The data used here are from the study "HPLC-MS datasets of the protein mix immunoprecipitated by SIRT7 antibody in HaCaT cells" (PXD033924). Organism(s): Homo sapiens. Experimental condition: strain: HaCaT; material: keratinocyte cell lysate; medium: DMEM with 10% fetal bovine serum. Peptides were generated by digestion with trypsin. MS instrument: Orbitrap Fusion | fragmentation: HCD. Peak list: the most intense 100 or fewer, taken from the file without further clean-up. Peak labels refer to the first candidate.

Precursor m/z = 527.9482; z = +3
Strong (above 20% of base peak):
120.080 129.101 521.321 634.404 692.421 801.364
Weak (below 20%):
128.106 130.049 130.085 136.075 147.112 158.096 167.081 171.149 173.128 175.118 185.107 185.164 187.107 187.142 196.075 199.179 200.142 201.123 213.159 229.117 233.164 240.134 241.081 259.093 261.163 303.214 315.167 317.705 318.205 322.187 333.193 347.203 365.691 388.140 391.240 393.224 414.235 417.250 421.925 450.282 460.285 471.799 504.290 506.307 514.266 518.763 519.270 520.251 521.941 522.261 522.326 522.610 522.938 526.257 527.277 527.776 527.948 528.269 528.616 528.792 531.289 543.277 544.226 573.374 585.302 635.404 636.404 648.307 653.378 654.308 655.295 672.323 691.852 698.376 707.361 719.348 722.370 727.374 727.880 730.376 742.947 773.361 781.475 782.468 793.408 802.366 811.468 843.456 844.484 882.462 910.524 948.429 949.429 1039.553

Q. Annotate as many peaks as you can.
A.
| m/z | ion |
|---|---|
| 147.112 | y1 |
| 303.214 | y2 |
| 450.282 | y3 |
| 521.321 | y4 |
| 261.163 | y4^2+ |
| 634.404 | y5 |
| 317.705 | y5^2+ |
| 781.475 | y6 |
| 391.240 | y6^2+ |
| 910.524 | y7 |
| 1039.553 | y8 |
| 691.852 | y11^2+ |
| 727.374 | y12^2+ |
| 200.142 | b2 |
| 315.167 | b3 |
| 414.235 | b4 |
| 543.277 | b5 |
| 672.323 | b6 |
| 801.364 | b7 |
| 948.429 | b8 |
| 129.101 | y1-18 |
| 130.085 | y1-17 |
| 504.290 | y4-17 |
| 526.257 | b5-17 |
| 654.308 | b6-18 |
| 655.295 | b6-17 |
| 522.261 | b9-18^2+ |
| 521.941 | p-18^3+ |
| 527.948 | p^3+ |
| 201.123 | internal-VE-28 |
| 229.117 | internal-VE |
| 241.081 | internal-EE-18 |
| 259.093 | internal-EE |
| 120.080 | F immonium |
| 318.205 | y5^2+ iso1 |
| 522.326 | y4 iso1 |
| 635.404 | y5 iso1 |
| 636.404 | y5 iso2 |
| 727.880 | y12^2+ iso1 |
| 802.366 | b7 iso1 |
| 949.429 | b8 iso1 |

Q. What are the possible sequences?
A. KADVEEEFLAFRK (high)

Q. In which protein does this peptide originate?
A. Proliferation marker protein Ki-67 (MKI67, P46013), residues 1883 to 1895.

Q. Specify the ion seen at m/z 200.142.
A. The annotation at m/z 200.142 is b2, which stands for the first 2 residues (KA), charge 1+.

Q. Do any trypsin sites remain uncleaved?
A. It contains 2, located after K1 and R12.

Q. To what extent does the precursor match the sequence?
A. The error is +1.8 ppm relative to the theoretical m/z of 527.9472.